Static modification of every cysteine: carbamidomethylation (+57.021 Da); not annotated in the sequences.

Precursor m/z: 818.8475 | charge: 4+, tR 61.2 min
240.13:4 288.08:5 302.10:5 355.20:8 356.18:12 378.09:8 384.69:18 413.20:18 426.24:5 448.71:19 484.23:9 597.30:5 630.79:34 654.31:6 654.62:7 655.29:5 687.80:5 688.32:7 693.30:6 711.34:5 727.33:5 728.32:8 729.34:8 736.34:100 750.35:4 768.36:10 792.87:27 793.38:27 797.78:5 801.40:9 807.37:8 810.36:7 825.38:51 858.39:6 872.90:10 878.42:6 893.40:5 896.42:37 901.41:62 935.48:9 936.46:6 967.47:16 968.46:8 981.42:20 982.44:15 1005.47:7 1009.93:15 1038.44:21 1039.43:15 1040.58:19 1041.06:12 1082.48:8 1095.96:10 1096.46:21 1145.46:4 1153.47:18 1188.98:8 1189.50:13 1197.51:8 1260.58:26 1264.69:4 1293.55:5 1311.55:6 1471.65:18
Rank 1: PTGVAGGGGGGGAADDGGCGCLPNPGTFEECHRK
Probability: 45%
Competing matches: TPGVAGGGGGGGAADDGGCGCLPNPGTFEECHRK - 30%
These differ by one swap of neighbours.
Precursor neutral mass: 3271.361 Da
Identified fragments, taking the likeliest candidate:
y12^2 736.34
y15^2 901.41
b12 825.38
b13 896.42
y10^2 630.79
y13^2 792.87
y10 1260.58
y18^2 1038.44
y19^2+i 1096.46
y16^2 981.42
y20^2 1153.47
y12 1471.65
b14 967.47
y17^2 1009.93
y5-H2O^2 356.18
y14^2 872.90
b11 768.36
y19^2 1095.96
int(CGC) 378.09
b16 1197.51
b12-H2O 807.37
b15 1082.48
y5 729.34
y21^2 1188.98
b4 355.20
y7 1005.47
y16^3 654.62
b13-H2O 878.42
y6 858.39
b18 1311.55
b9 654.31
y12-H2O^2 727.33
int(ADD) 302.10
b10 711.34
b18-H2O 1293.55
b5 426.24
b8 597.30
int(DDG) 288.08
y11^2 687.80
b11-H2O 750.35

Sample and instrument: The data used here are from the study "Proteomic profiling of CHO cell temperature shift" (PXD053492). Sample: Cricetulus griseus. Recorded for this sample: strain: CHO-K1 (monoclonal antibody producing); material: cells; medium: SFM-II; treatment: temperature shift to 31 °C. Protease used: trypsin. These are HCD spectra acquired on Orbitrap Eclipse.